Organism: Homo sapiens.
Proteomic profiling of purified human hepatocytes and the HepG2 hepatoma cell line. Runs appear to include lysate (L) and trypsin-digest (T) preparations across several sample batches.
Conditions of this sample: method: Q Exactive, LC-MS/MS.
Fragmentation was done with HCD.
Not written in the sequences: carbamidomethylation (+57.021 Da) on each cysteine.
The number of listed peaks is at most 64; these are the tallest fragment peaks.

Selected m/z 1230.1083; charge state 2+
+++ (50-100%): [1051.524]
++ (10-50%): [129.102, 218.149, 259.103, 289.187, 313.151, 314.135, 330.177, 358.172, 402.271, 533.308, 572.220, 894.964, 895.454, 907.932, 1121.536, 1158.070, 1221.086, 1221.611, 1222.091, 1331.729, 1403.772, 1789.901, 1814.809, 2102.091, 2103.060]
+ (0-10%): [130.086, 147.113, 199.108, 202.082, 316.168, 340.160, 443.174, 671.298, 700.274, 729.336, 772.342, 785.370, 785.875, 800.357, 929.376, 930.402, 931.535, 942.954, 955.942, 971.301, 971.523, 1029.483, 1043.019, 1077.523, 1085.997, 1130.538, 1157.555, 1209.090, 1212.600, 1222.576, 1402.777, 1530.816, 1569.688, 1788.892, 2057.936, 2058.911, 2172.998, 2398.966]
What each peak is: 129.102 = y1-H2O | 130.086 = y1-NH3 | 147.113 = y1 | 199.108 = internal PT | 202.082 = b3 | 218.149 = y2 | 259.103 = b4 | 289.187 = y3 | 314.135 = internal PTD | 316.168 = internal MLA | 330.177 = a5 | 340.160 = b5-H2O | 358.172 = b5 | 402.271 = y4 | 443.174 = internal PTDE | 533.308 = y5 | 572.220 = internal PTDEE | 671.298 = b8 | 700.274 = internal PTDEEQ | 894.964 = y16^2 | 929.376 = b10 | 931.535 = y8 | 1029.483 = b20^2 | 1043.019 = y19-NH3^2 | 1051.524 = y19^2 | 1077.523 = b21-NH3^2 | 1085.997 = b21^2 | 1121.536 = b22^2 | 1158.070 = y22^2 | 1221.086 = precursor-H2O^2 | 1221.611 = precursor-NH3^2 | 1331.729 = y12 | 1402.777 = y13 | 1530.816 = y14 | 1788.892 = y16 | 2057.936 = b20
Proposed peptide: SGGGVPTDEEQATGLEREIMLAAK
Probability correct: 99%
Theoretical neutral mass: 2458.2010 Da
Precursor mass error: +0.4 ppm
Protein's organism: Homo sapiens
Observed mass: 2458.202 Da
Order not fixed by the main ion series: S1-G2, P6-D8, T13-E16, R17-I19